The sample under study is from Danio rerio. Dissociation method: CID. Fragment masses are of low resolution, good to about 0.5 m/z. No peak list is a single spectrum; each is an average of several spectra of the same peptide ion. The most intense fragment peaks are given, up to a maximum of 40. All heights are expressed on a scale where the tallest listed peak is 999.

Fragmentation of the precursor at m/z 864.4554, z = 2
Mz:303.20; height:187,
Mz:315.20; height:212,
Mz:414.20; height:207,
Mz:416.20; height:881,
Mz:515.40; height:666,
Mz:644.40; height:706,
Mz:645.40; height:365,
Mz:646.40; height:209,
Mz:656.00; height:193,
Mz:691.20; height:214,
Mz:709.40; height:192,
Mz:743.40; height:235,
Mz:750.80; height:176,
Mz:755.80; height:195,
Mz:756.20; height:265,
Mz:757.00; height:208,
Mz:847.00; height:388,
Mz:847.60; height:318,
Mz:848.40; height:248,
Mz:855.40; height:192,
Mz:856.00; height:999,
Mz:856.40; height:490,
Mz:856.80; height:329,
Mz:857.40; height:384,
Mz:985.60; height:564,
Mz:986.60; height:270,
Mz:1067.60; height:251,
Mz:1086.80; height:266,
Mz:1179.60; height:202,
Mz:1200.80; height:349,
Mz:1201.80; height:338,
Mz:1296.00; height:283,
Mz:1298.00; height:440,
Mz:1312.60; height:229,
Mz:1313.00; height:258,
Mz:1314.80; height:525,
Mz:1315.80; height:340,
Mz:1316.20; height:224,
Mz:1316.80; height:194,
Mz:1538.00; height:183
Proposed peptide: SNLVNNTNQVEVLQR
Confidence: high
Chemical formula: C71H122N24O26
Bond coverage: 9 of 14
Peaks accounted for:
ion	m/z
y2 +QR	303.20
y3 +L	416.20
y4 +V	515.40
y5 +E	644.40
y8 +NQV	985.60
y9 +T	1086.80
y10 +N	1200.80
y11 +N	1314.80
b3 +SNL	315.20
b4 +V	414.20
b12	1312.60
b10-NH3	1067.60
y6 or b7	743.40
precursor-H2O(2+)	855.40
precursor-NH3(2+)	856.40
y5 13C	645.40
y8 13C	986.60
y11 13C	1315.80